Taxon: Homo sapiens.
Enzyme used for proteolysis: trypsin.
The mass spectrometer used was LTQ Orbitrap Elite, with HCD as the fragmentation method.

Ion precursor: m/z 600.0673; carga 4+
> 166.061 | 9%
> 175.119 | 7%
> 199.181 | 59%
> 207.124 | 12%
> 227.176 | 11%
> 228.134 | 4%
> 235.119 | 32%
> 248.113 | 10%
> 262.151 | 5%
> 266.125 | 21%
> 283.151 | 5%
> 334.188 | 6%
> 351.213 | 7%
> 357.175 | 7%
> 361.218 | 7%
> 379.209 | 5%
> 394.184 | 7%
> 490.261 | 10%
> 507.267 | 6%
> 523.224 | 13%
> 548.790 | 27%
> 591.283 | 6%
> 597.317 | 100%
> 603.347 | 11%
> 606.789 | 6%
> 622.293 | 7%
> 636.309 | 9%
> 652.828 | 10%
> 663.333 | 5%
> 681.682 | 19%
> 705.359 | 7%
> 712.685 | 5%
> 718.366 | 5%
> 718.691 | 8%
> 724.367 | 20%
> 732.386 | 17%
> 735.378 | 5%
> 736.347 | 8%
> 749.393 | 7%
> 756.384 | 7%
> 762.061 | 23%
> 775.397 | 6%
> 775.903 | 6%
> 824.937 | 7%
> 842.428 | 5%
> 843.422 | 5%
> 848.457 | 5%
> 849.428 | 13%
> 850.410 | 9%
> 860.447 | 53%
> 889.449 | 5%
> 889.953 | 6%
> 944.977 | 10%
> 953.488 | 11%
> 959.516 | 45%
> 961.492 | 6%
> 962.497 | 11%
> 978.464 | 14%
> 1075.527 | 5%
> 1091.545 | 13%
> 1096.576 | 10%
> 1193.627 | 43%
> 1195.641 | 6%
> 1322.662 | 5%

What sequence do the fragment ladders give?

The precursor ion (m/z 600.0673, charge 4+) has a neutral mass of 2396.240 Da.

y ladder from the C-terminus, baseline water + proton = 19.018:
y1 175.119: +156.101 = R
y2 262.151: +87.032 = S
y3 361.218: +99.067 = V
y4 490.261: +129.043 = E
y5 603.347: +113.086 = L/I
y6 732.386: +129.039 = E
y7 860.447: +128.061 = Q
y8 959.516: +99.069 = V
y9 1096.576: +137.060 = H
y10 1193.627: +97.051 = P
y11 1322.662: +129.035 = E
From the last y ion to the intact peptide (MH+): 1074.59 = an unresolved gap

Reading from the N-terminal end, the b series starts at a proton (1.007):
b2 227.176: +226.169 = possibly L/I + L/I
b ion 749.393: +522.217 = an unresolved gap
b ion 848.457: +99.064 = V
b ion 962.497: +114.040 = N

From b 962.497, y 1322.662 and the neutral mass: 113.10 = L/I

So far the sequence reads (226.169 Da)(522.217 Da)VNLEPHVQELEVSR, with masses in place of the unread parts. L stands for leucine or isoleucine, which have the same mass.

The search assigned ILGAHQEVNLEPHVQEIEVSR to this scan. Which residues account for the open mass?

The gap of 226.169 is IL, calculated 226.168.
The gap of 522.217 is GAHQE, calculated 522.219.
Whole peptide: calculated 2396.245 Da, measured 2396.240.

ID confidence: almost certain, 99%
Fragment matches: 597.32 = y10^2+, 199.18 = a2, 860.45 = y7, 959.52 = y8, 1193.63 = y10, 235.12 = int(PH), 548.79 = y9^2+, 762.06 = y20^3+, 266.13 = int(HQ), 724.37 = y19^3+, 681.68 = y17^3+, 732.39 = y6, 207.12 = int(PH-28), 227.18 = b2, 953.49 = y16^2+, 603.35 = y5, 962.50 = b9, 490.26 = y4, 1096.58 = y9, 944.98 = y16-17^2+, 652.83 = y11-18^2+, 394.18 = int(GAHQ), 705.36 = y18^3+, 824.94 = y14^2+, 175.12 = y1, 361.22 = y3, 357.18 = int(QEV), 749.39 = b7, 775.90 = y13^2+ 13C, 889.95 = y15^2+ 13C, 775.40 = y13^2+, 334.19 = int(PHV), 379.21 = int(LGAH), 843.42 = y7-17, 1322.66 = y11, 842.43 = y7-18, 889.45 = y15^2+, 848.46 = b8, 262.15 = y2, 228.13 = int(NL)